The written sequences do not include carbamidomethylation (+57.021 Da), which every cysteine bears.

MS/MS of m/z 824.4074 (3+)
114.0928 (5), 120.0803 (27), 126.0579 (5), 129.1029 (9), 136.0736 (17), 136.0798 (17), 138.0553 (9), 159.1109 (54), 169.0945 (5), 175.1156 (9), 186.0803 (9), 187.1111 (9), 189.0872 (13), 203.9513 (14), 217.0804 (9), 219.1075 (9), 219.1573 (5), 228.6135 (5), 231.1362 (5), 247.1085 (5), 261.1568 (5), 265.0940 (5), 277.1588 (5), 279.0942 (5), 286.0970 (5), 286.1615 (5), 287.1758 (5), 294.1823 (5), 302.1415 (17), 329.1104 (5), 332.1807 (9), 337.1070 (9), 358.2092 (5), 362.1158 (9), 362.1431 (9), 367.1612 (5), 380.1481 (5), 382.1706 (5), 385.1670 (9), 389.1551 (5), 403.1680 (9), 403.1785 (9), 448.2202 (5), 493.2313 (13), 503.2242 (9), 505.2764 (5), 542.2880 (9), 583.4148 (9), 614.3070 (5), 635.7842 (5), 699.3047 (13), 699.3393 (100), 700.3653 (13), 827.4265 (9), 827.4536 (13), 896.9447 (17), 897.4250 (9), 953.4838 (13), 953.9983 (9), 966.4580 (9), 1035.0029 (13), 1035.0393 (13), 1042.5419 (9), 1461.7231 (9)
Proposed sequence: SVDTYIFALYDENLKPGPGSER (99%)
Mods: none
Monoisotopic mass: 2470.2016 Da
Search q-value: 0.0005
Peak annotations: 175.1156 is y1, 448.2202 is y4, 699.3393 is y7, 827.4265 is y8, 1461.7231 is y13, 896.9447 is y16++, 953.4838 is y17++, 1035.0029 is y18++, 187.1111 is b2, 302.1415 is b3, 403.1785 is b4, 897.4250 is b8, 286.1615 is y2-H2O, 169.0945 is b2-H2O, 385.1670 is b4-H2O, 159.1109 is a2, 189.0872 is int DT-CO, 217.0804 is int DT, 219.1075 is int FA, 261.1568 is int IF, 279.0942 is int YD, 380.1481 is int DTY, 493.2313 is int DTYI, 120.0803 is imm F, 136.0736 is imm Y, 953.9983 is y17++ isotope

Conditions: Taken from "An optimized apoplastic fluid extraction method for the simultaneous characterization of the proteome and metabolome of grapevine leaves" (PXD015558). Material from Vitis vinifera was analysed. Sample details: material: leaf apoplastic fluid; extract: apoplastic proteins, methanol/ammonium acetate precipitated, in-gel trypsin digest. Digestion protease: trypsin. The instrument in this experiment was TripleTOF 6600.